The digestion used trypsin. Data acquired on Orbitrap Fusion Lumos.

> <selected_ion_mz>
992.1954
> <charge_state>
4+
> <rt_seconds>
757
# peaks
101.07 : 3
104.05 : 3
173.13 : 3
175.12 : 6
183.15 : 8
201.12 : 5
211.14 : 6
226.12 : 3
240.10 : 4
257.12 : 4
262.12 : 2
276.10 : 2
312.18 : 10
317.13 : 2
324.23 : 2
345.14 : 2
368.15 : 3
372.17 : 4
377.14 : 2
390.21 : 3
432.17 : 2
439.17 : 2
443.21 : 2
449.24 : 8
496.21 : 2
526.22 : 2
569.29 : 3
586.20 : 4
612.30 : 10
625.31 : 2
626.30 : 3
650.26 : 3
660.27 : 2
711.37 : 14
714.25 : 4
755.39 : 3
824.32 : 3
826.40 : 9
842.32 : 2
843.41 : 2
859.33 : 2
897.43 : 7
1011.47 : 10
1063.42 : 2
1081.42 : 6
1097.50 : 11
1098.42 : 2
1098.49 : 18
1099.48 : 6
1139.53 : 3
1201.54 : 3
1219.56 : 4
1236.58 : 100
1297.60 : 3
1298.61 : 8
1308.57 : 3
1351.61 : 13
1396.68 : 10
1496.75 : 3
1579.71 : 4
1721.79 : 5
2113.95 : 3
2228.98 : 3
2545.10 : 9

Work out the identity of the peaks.
- 175.12: y1+ +R
- 312.18: y2+ +H
- 449.24: y3+ +H
- 612.30: y4+ +Y
- 711.37: y5+ +V
- 826.40: y6+ +D
- 897.43: y7+ +A
- 1011.47: y8+ +N
- 1139.53: y9+ +Q
- 1236.58: y10+ +P
- 1351.61: y11+ +D
- 1579.71: y13+ +DI
- 1721.79: y15+ +AA
- 2228.98: y19+
- 2545.10: y22+ +STQ
- 276.10: b3+ +GSM
- 439.17: b4+ +Y
- 586.20: b5+ +M(ox)
- 714.25: b6+ +Q
- 842.32: b7+ +Q
- 1098.42: b9+ +QQ
- 1308.57: b11+ +PL
- 2113.95: b18+
- 1219.56: y10-NH3+
- 650.26: b6-CH4SO+
- 824.32: b7-H2O+
- 1081.42: b9-NH3+
- 173.13: int. LS-CO
- 183.15: int. PL-CO
- 201.12: int. LS
- 211.14: int. PL
- 226.12: int. QP
- 257.12: int. QQ
- 262.12: int. FN
- 317.13: int. NMA
- 324.23: int. PLL
- 345.14: int. TQD
- 377.14: int. DFN
- 432.17: int. STQD
- 526.22: int. PQNAD
- 101.07: Q immonium
- 104.05: M immonium

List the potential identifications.
GSMYM(ox)QQQQPLLSTQDFNMAADIDPQNADVYHHR
Match probability: 98%